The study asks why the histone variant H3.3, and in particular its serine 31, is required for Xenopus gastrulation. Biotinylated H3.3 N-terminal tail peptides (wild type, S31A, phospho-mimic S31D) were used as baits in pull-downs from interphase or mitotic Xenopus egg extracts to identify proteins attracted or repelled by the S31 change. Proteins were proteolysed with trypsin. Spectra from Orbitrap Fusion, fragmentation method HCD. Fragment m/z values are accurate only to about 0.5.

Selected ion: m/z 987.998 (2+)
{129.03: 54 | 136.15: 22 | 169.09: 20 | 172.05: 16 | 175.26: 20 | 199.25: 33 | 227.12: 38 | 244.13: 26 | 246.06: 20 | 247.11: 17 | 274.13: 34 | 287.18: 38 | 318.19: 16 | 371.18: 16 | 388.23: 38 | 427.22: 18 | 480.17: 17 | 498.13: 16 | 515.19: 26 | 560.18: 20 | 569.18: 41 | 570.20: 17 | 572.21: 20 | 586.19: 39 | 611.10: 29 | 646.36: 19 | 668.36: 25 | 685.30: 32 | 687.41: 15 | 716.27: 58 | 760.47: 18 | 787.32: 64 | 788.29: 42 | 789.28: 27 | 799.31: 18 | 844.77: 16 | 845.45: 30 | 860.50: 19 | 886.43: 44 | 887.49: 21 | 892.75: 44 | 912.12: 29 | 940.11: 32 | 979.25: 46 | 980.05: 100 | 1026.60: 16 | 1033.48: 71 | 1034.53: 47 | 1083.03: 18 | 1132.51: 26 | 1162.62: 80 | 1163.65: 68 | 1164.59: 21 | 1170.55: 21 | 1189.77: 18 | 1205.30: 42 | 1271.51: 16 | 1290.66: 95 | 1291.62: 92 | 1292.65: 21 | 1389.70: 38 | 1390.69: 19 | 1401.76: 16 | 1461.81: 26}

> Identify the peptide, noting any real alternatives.
NGDLDAVKEFVAGGVDVNR - 99%

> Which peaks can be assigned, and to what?
172.05 (b2), 175.26 (y1), 287.18 (b3), 371.18 (y3-NH3), 388.23 (y3), 498.13 (b5-NH3), 515.19 (b5), 569.18 (b6-NH3), 570.20 (b6-NH3 M+1), 586.19 (b6), 668.36 (b7-NH3), 685.30 (b7), 687.41 (b14++), 716.27 (y7), 787.32 (y8), 788.29 (y8 M+1), 845.45 (y16++), 886.43 (y9), 887.49 (y9 M+1), 979.25 (prec-H2O++), 1033.48 (y10), 1034.53 (y10 M+1), 1162.62 (y11), 1163.65 (y11 M+1), 1170.55 (b11-H2O), 1290.66 (y12), 1291.62 (y12 M+1), 1389.70 (y13), 1390.69 (y13 M+1)

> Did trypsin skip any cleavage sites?
The missed-cleavage count is 1, with no cut after K8.